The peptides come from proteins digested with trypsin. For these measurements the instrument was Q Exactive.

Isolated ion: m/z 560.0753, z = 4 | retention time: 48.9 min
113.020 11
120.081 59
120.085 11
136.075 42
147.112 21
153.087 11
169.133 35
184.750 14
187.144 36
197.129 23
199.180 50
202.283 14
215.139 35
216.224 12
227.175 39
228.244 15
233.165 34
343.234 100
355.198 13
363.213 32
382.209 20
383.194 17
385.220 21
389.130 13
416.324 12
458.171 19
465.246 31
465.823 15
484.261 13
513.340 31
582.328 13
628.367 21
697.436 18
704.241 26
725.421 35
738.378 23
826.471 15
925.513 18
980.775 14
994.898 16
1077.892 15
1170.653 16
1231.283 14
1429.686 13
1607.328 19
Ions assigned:
m/z 120.08: imm. F
m/z 147.11: y1+
m/z 199.18: a2+
m/z 227.18: b2+
m/z 343.23: y3+
m/z 363.21: y7++
m/z 382.21: internal PVGQ
m/z 383.19: internal PDGI
m/z 513.34: y5+
m/z 582.33: internal PVGQTV
m/z 628.37: y6+
m/z 725.42: y7+
m/z 826.47: y8+
Peptide: LLPVGQTVFITIETPDGIPVK
ID confidence: 90%
Not ruled out: none
Modified residues: none
Elemental formula: C105H173N23O30
Mass error: +0.1 ppm
Intensity explained: 42%
Bond coverage: 7 of 20
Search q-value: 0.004
Protein match: Complement C3 (C3, Q2UVX4)
Residues: 155-175
Protein's organism: Bos taurus
Order taken from the database: P3-E13, G17-I18, P19-V20